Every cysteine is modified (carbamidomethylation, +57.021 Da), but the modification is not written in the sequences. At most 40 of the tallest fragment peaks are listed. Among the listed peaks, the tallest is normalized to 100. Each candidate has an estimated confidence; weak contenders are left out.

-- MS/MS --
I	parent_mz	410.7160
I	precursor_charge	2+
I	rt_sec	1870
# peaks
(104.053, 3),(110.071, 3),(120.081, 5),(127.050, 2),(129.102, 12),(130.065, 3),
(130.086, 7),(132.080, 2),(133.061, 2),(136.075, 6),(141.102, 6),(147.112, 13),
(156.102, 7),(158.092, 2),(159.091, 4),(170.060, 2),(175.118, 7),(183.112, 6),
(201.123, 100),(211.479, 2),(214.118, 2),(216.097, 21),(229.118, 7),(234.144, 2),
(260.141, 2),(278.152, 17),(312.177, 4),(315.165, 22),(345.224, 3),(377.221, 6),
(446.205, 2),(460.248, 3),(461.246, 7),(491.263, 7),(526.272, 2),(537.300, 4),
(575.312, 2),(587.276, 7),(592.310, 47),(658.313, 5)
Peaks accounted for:
147.112 → y1
278.152 → y2
377.221 → y3
491.263 → y4
592.310 → y5
229.118 → b2
129.102 → y1-H2O
130.086 → y1-NH3
260.141 → y2-H2O
201.123 → a2
214.118 → internal NV
216.097 → internal TN
315.165 → internal TNV
446.205 → internal TNVM
104.053 → imm(M)
Leading candidate: DITNVMK
Confidence in the match: 98%
Lower-ranked matches: -
Molecular formula: C34H61N9O12S; Intensity explained: 73%; Bonds covered: 5 of 6; Protein match: Oligomycin sensitivity conferral protein (LOC116305289, A0A6P8IVB4); Residues: 211-217; Residues the ladder does not order: D1-I2

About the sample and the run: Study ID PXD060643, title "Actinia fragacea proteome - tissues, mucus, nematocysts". The sample material stems from Actinia fragacea. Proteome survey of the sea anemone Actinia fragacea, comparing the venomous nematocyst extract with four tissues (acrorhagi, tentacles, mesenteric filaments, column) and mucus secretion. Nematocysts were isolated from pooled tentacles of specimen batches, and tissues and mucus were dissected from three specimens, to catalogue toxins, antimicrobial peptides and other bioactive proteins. Sample conditions: material: nematocysts; extract: SDT buffer protein extract, trypsin digest. Protein digestion was performed with trypsin. Acquisition instrument: Q Exactive HF.